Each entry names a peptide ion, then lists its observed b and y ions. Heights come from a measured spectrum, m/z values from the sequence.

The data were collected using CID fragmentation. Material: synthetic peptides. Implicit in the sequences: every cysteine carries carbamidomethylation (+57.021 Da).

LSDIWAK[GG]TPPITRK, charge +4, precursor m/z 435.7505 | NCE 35
```text
m_z=173.120, relInt=7, annotation=y4^3+
m_z=201.123, relInt=26, annotation=b2
m_z=202.634, relInt=3, annotation=y3^2+
m_z=271.504, relInt=1, annotation=y7^3+
m_z=307.703, relInt=9, annotation=y5^2+
m_z=316.150, relInt=16, annotation=b3
m_z=352.217, relInt=19, annotation=y8^3+
m_z=356.229, relInt=37, annotation=y6^2+
m_z=404.262, relInt=12, annotation=y3
m_z=406.753, relInt=22, annotation=y7^2+
m_z=429.234, relInt=7, annotation=b4
m_z=464.748, relInt=3, annotation=b7^2+
m_z=475.617, relInt=50, annotation=y11^3+
m_z=513.960, relInt=47, annotation=y12^3+
m_z=515.272, relInt=1, annotation=b8^2+
m_z=517.346, relInt=3, annotation=y4
m_z=527.822, relInt=39, annotation=y8^2+
m_z=531.963, relInt=5, annotation=b13^3+
m_z=542.970, relInt=58, annotation=y13^3+
m_z=563.341, relInt=67, annotation=y9^2+
m_z=563.798, relInt=38, annotation=b9^2+
m_z=614.398, relInt=9, annotation=y5
m_z=615.314, relInt=10, annotation=b5
m_z=656.380, relInt=100, annotation=y10^2+
m_z=668.867, relInt=1, annotation=b11^2+
m_z=686.351, relInt=4, annotation=b6
m_z=711.451, relInt=5, annotation=y6
m_z=712.922, relInt=12, annotation=y11^2+
```

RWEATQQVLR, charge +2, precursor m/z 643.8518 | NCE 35
```text
m_z=288.203, relInt=8, annotation=y2
m_z=322.661, relInt=5, annotation=b5^2+
m_z=343.188, relInt=17, annotation=b2
m_z=386.690, relInt=5, annotation=b6^2+
m_z=387.271, relInt=9, annotation=y3
m_z=408.240, relInt=2, annotation=y7^2+
m_z=450.720, relInt=20, annotation=b7^2+
m_z=472.230, relInt=48, annotation=b3
m_z=500.254, relInt=17, annotation=b8^2+
m_z=515.330, relInt=14, annotation=y4
m_z=543.267, relInt=17, annotation=b4
m_z=556.796, relInt=8, annotation=b9^2+
m_z=565.801, relInt=6, annotation=y9^2+
m_z=744.436, relInt=18, annotation=y6
m_z=772.374, relInt=24, annotation=b6
m_z=815.473, relInt=100, annotation=y7
m_z=900.432, relInt=52, annotation=b7
m_z=944.516, relInt=42, annotation=y8
m_z=999.501, relInt=55, annotation=b8
m_z=1112.585, relInt=82, annotation=b9
m_z=1130.595, relInt=86, annotation=y9
```

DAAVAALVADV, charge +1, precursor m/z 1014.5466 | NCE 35
```text
m_z=428.214, relInt=2, annotation=b5
m_z=499.251, relInt=7, annotation=b6
m_z=516.303, relInt=1, annotation=y5
m_z=587.340, relInt=2, annotation=y6
m_z=612.335, relInt=41, annotation=b7
m_z=658.377, relInt=2, annotation=y7
m_z=711.404, relInt=100, annotation=b8
m_z=757.445, relInt=2, annotation=y8
m_z=782.441, relInt=85, annotation=b9
m_z=897.468, relInt=83, annotation=b10
m_z=899.520, relInt=1, annotation=y10
```

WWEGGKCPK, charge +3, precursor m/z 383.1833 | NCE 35
```text
m_z=244.166, relInt=4, annotation=y2
m_z=295.160, relInt=2, annotation=y5^2+
m_z=323.671, relInt=34, annotation=y6^2+
m_z=373.166, relInt=3, annotation=b2
m_z=388.192, relInt=9, annotation=y7^2+
m_z=404.196, relInt=8, annotation=y3
m_z=481.232, relInt=86, annotation=y8^2+
m_z=501.219, relInt=100, annotation=b8^2+
m_z=502.208, relInt=75, annotation=b3
m_z=532.291, relInt=1, annotation=y4
m_z=646.334, relInt=3, annotation=y6
```

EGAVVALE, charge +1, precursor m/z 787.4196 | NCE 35
```text
m_z=258.108, relInt=2, annotation=b3
m_z=261.145, relInt=2, annotation=y2
m_z=357.177, relInt=6, annotation=b4
m_z=431.250, relInt=9, annotation=y4
m_z=456.245, relInt=21, annotation=b5
m_z=527.282, relInt=31, annotation=b6
m_z=530.318, relInt=2, annotation=y5
m_z=601.356, relInt=2, annotation=y6
m_z=640.366, relInt=100, annotation=b7
```

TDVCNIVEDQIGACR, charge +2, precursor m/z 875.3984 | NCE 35
```text
m_z=316.150, relInt=1, annotation=b3
m_z=335.150, relInt=12, annotation=y2
m_z=406.187, relInt=9, annotation=y3
m_z=463.208, relInt=64, annotation=y4
m_z=476.181, relInt=3, annotation=b4
m_z=576.292, relInt=25, annotation=y5
m_z=590.224, relInt=3, annotation=b5
m_z=703.308, relInt=32, annotation=b6
m_z=704.351, relInt=19, annotation=y6
m_z=717.827, relInt=6, annotation=y12^2+
m_z=767.361, relInt=14, annotation=y13^2+
m_z=802.376, relInt=24, annotation=b7
m_z=819.378, relInt=38, annotation=y7
m_z=824.875, relInt=1, annotation=y14^2+
m_z=931.419, relInt=16, annotation=b8
m_z=948.420, relInt=60, annotation=y8
m_z=1046.446, relInt=12, annotation=b9
m_z=1047.489, relInt=100, annotation=y9
m_z=1160.573, relInt=13, annotation=y10
m_z=1174.505, relInt=18, annotation=b10
m_z=1274.616, relInt=13, annotation=y11
m_z=1287.589, relInt=53, annotation=b11
m_z=1344.610, relInt=9, annotation=b12
m_z=1415.647, relInt=13, annotation=b13
m_z=1434.646, relInt=4, annotation=y12
m_z=1575.678, relInt=4, annotation=b14
```

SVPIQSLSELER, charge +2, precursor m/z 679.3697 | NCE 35
```text
m_z=546.288, relInt=1, annotation=y4
m_z=586.320, relInt=100, annotation=y10^2+
m_z=633.320, relInt=3, annotation=y5
m_z=833.436, relInt=3, annotation=y7
m_z=961.495, relInt=3, annotation=y8
m_z=1171.632, relInt=5, annotation=y10
```

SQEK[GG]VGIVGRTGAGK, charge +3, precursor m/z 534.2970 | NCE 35
```text
m_z=216.098, relInt=9, annotation=b2
m_z=323.685, relInt=3, annotation=y7^2+
m_z=345.140, relInt=3, annotation=b3
m_z=372.188, relInt=2, annotation=b6^2+
m_z=373.219, relInt=9, annotation=y8^2+
m_z=428.730, relInt=1, annotation=b7^2+
m_z=429.761, relInt=3, annotation=y9^2+
m_z=433.241, relInt=1, annotation=y5
m_z=458.272, relInt=20, annotation=y10^2+
m_z=478.264, relInt=8, annotation=b8^2+
m_z=506.775, relInt=1, annotation=b9^2+
m_z=507.806, relInt=27, annotation=y11^2+
m_z=587.278, relInt=2, annotation=b4
m_z=628.875, relInt=19, annotation=y12^2+
m_z=646.363, relInt=8, annotation=y7
m_z=686.347, relInt=4, annotation=b5
m_z=693.397, relInt=100, annotation=y13^2+
m_z=699.378, relInt=2, annotation=b13^2+
m_z=727.889, relInt=3, annotation=b14^2+
m_z=743.368, relInt=4, annotation=b6
m_z=745.432, relInt=7, annotation=y8
m_z=856.452, relInt=2, annotation=b7
m_z=915.537, relInt=3, annotation=y10
```

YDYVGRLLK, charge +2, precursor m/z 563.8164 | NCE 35
```text
m_z=260.197, relInt=4, annotation=y2
m_z=279.098, relInt=16, annotation=b2
m_z=293.705, relInt=2, annotation=y5^2+
m_z=343.240, relInt=4, annotation=y6^2+
m_z=373.281, relInt=6, annotation=y3
m_z=377.680, relInt=3, annotation=b6^2+
m_z=424.771, relInt=100, annotation=y7^2+
m_z=434.222, relInt=5, annotation=b7^2+
m_z=442.161, relInt=27, annotation=b3
m_z=482.285, relInt=24, annotation=y8^2+
m_z=490.764, relInt=5, annotation=b8^2+
m_z=529.382, relInt=10, annotation=y4
m_z=541.229, relInt=12, annotation=b4
m_z=586.404, relInt=64, annotation=y5
m_z=598.251, relInt=3, annotation=b5
m_z=685.472, relInt=39, annotation=y6
m_z=754.352, relInt=9, annotation=b6
m_z=848.535, relInt=28, annotation=y7
m_z=867.436, relInt=10, annotation=b7
m_z=963.562, relInt=7, annotation=y8
m_z=980.520, relInt=35, annotation=b8
```

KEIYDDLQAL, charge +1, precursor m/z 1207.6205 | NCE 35
```text
m_z=371.229, relInt=2, annotation=b3
m_z=534.292, relInt=5, annotation=b4
m_z=649.319, relInt=23, annotation=b5
m_z=764.346, relInt=36, annotation=b6
m_z=837.399, relInt=3, annotation=y7
m_z=877.430, relInt=37, annotation=b7
m_z=950.483, relInt=2, annotation=y8
m_z=1005.489, relInt=71, annotation=b8
m_z=1076.526, relInt=100, annotation=b9
```

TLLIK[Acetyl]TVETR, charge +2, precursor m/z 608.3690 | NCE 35
```text
m_z=175.119, relInt=1, annotation=y1
m_z=215.139, relInt=16, annotation=b2
m_z=276.167, relInt=24, annotation=y2
m_z=328.223, relInt=27, annotation=b3
m_z=356.734, relInt=1, annotation=b6^2+
m_z=388.219, relInt=3, annotation=y6^2+
m_z=405.209, relInt=25, annotation=y3
m_z=406.268, relInt=3, annotation=b7^2+
m_z=441.307, relInt=14, annotation=b4
m_z=444.761, relInt=11, annotation=y7^2+
m_z=470.789, relInt=1, annotation=b8^2+
m_z=501.303, relInt=100, annotation=y8^2+
m_z=504.278, relInt=16, annotation=y4
m_z=521.313, relInt=1, annotation=b9^2+
m_z=712.460, relInt=7, annotation=b6
m_z=775.431, relInt=58, annotation=y6
m_z=811.529, relInt=8, annotation=b7
m_z=888.515, relInt=38, annotation=y7
m_z=940.571, relInt=9, annotation=b8
m_z=1001.599, relInt=30, annotation=y8
m_z=1041.619, relInt=3, annotation=b9
```

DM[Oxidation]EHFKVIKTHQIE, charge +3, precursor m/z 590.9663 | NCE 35
```text
m_z=261.145, relInt=16, annotation=y2
m_z=263.070, relInt=6, annotation=b2
m_z=389.203, relInt=6, annotation=y3
m_z=402.671, relInt=6, annotation=b6^2+
m_z=434.748, relInt=9, annotation=y7^2+
m_z=452.205, relInt=16, annotation=b7^2+
m_z=484.282, relInt=12, annotation=y8^2+
m_z=508.747, relInt=22, annotation=b8^2+
m_z=526.262, relInt=19, annotation=y4
m_z=529.171, relInt=6, annotation=b4
m_z=548.330, relInt=19, annotation=y9^2+
m_z=572.795, relInt=19, annotation=b9^2+
m_z=621.864, relInt=9, annotation=y10^2+
m_z=623.318, relInt=3, annotation=b10^2+
m_z=627.310, relInt=12, annotation=y5
m_z=676.240, relInt=9, annotation=b5
m_z=690.393, relInt=22, annotation=y11^2+
m_z=691.848, relInt=34, annotation=b11^2+
m_z=755.405, relInt=53, annotation=y6
m_z=755.877, relInt=69, annotation=b12^2+
m_z=804.334, relInt=19, annotation=b6
m_z=812.419, relInt=100, annotation=b13^2+
m_z=868.489, relInt=9, annotation=y7
m_z=903.403, relInt=6, annotation=b7
m_z=1016.487, relInt=9, annotation=b8
```

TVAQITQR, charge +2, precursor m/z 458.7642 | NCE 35
```text
m_z=175.119, relInt=3, annotation=y1
m_z=201.123, relInt=35, annotation=b2
m_z=272.160, relInt=7, annotation=b3
m_z=303.178, relInt=7, annotation=y2
m_z=358.706, relInt=23, annotation=y6^2+
m_z=400.219, relInt=9, annotation=b4
m_z=404.225, relInt=24, annotation=y3
m_z=408.240, relInt=2, annotation=y7^2+
m_z=513.303, relInt=10, annotation=b5
m_z=517.309, relInt=19, annotation=y4
m_z=614.351, relInt=3, annotation=b6
m_z=645.368, relInt=16, annotation=y5
m_z=716.405, relInt=100, annotation=y6
m_z=742.409, relInt=3, annotation=b7
```

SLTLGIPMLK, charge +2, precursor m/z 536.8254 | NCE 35
```text
m_z=201.123, relInt=15, annotation=b2
m_z=302.171, relInt=18, annotation=b3
m_z=415.255, relInt=15, annotation=b4
m_z=436.767, relInt=35, annotation=y8^2+
m_z=472.277, relInt=10, annotation=b5
m_z=488.290, relInt=90, annotation=y4
m_z=493.309, relInt=2, annotation=y9^2+
m_z=585.361, relInt=38, annotation=b6
m_z=601.374, relInt=18, annotation=y5
m_z=658.396, relInt=100, annotation=y6
m_z=771.480, relInt=32, annotation=y7
m_z=872.527, relInt=67, annotation=y8
m_z=926.538, relInt=10, annotation=b9
```